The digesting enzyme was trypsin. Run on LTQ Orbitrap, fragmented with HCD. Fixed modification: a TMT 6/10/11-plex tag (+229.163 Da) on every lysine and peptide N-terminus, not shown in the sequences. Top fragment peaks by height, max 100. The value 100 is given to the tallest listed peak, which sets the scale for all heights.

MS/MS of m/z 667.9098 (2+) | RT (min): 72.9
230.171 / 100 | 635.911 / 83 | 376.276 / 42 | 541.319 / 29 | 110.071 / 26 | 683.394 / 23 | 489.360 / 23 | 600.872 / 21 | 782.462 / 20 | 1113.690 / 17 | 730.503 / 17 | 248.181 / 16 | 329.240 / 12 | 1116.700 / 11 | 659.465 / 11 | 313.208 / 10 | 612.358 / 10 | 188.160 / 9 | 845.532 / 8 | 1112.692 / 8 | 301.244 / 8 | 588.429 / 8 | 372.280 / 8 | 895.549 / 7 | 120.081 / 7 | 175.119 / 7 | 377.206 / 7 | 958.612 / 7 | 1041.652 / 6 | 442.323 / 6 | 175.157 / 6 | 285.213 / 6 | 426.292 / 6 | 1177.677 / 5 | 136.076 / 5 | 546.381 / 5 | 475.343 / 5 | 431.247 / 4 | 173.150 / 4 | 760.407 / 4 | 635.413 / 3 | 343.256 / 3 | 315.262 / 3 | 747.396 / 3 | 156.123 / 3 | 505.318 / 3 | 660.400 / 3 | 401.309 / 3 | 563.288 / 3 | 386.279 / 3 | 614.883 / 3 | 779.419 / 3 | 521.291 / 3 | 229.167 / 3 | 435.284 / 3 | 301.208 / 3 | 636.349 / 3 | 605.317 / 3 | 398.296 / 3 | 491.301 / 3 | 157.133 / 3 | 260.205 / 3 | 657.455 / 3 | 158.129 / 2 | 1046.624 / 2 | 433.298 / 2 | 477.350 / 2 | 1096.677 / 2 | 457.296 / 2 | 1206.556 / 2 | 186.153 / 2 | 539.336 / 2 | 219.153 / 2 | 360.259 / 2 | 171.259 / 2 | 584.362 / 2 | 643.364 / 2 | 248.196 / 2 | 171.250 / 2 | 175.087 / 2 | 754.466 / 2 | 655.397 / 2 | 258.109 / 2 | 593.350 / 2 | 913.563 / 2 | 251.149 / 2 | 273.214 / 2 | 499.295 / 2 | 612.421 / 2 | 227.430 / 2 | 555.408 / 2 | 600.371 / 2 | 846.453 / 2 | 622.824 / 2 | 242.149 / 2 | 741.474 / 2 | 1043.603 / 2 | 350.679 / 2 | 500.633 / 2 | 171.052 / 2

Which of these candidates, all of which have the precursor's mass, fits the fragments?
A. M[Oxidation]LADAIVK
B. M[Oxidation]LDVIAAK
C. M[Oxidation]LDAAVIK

C, namely M[Oxidation]LDAAVIK.

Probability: 0.99
Fragment annotation:
| m/z | ion |
|---|---|
| 230.171 | whole tag |
| 376.276 | y1 |
| 377.206 | b1 |
| 426.292 | b2-CH4SO |
| 489.360 | y2 |
| 541.319 | b3-CH4SO |
| 588.429 | y3 |
| 605.317 | b3 |
| 612.358 | b4-CH4SO |
| 635.911 | precursor-CH4SO 2+ |
| 659.465 | y4 |
| 683.394 | b5-CH4SO |
| 730.503 | y5 |
| 747.396 | b5 |
| 782.462 | b6-CH4SO |
| 845.532 | y6 |
| 846.453 | b6 |
| 895.549 | b7-CH4SO |
| 958.612 | y7 |